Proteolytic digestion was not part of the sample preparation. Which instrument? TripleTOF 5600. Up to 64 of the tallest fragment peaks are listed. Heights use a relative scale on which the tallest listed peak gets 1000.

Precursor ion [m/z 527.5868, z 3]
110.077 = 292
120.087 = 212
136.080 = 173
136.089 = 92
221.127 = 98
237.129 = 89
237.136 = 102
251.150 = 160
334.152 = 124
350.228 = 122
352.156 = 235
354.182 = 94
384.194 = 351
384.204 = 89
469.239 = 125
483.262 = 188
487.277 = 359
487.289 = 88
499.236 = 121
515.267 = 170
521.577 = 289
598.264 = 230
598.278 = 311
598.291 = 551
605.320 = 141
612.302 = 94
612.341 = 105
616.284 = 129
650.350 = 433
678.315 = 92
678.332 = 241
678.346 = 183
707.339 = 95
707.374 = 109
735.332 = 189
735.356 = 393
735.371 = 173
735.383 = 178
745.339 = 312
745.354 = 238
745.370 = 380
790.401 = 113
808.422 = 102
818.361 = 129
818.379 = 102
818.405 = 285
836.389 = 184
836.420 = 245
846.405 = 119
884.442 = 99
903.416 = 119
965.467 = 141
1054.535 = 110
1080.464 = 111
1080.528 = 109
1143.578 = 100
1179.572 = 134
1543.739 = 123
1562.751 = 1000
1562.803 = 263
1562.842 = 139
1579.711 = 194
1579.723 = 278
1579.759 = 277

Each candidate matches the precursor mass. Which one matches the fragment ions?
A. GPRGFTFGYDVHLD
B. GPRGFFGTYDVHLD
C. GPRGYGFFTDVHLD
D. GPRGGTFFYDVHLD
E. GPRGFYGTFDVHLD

E; GPRGFYGTFDVHLD. Looking at matched b and y ions, we get 5 for A, 4 for B, 5 for C, 3 for D and 10 for E.

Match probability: 99%
Matched peaks: y3 384.194; y4 483.262; a5 487.277; b5 515.267; precursor-18^3 521.577; y5 598.278; b6 678.332; b7 735.356; y6 745.354; b8-18 818.405; b8 836.420; y7 846.405; y8 903.416; b9-18 965.467; b11-18 1179.572